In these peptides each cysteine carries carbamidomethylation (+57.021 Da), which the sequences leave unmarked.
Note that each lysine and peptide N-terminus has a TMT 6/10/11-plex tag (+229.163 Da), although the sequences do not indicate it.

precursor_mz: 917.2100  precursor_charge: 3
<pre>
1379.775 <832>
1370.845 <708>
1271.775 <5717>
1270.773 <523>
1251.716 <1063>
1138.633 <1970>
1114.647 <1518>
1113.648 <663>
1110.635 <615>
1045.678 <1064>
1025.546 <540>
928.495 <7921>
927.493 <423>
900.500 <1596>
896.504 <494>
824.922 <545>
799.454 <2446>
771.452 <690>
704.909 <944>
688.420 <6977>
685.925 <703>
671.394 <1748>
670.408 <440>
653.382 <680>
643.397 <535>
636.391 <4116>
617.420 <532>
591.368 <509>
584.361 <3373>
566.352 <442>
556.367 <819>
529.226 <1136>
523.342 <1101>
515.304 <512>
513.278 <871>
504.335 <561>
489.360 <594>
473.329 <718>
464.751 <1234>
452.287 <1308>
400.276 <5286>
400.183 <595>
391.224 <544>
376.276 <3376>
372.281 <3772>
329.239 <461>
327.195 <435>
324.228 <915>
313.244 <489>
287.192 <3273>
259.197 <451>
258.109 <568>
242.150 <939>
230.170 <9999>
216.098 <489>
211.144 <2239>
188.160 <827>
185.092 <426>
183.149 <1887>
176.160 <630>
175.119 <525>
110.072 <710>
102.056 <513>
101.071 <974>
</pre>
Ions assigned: Imm-Q = 101.07, Imm-E = 102.06, internal-LP-CO = 183.15, internal-PS = 185.09, internal-LP = 211.14, internal-SQ = 216.10, intact tag = 230.17, internal-LQ = 242.15, internal-QE = 258.11, a1 = 259.20, b1 = 287.19, internal-PLL = 324.23, a2 = 372.28, y1 = 376.28, internal-PSSQ = 400.18, b2 = 400.28, internal-PLLQ = 452.29, y2 = 504.34, y5 2+ = 523.34, internal-PSSQE = 529.23, a4 = 556.37, b4-H2O = 566.35, b4 = 584.36, y3 = 591.37, y7 2+ = 636.39, a5 = 643.40, b5-H2O = 653.38, y4-H2O = 670.41, b5 = 671.39, y8 2+ = 685.93, y4 = 688.42, a6 = 771.45, b6 = 799.45, internal-PEKPSQ = 896.50, a7 = 900.50, b7 = 928.50, b8 = 1025.55, y5 = 1045.68, a9 = 1110.64, b17-H2O 2+ = 1114.65, b9 = 1138.63, b10 = 1251.72, y7 = 1271.78, y8 = 1370.85, b11 = 1379.78
ID: GLPSSQEPLLQVPEKPSQK
Chance of being right: 99%
Also possible: none close
Theoretical neutral mass: 2748.5994 Da
Precursor mass error: +3.2 ppm
Bonds covered: 16 of 18
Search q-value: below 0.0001
From protein: Transforming acidic coiled-coil-containing protein 2 (Tacc2, Q9JJG0)
Protein's organism: Mus musculus

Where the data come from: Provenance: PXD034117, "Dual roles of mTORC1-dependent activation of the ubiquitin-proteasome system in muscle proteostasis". organism=Mus musculus. Experimental condition: material: skeletal muscle. The digesting enzyme was trypsin. Instrument = Q Exactive HF.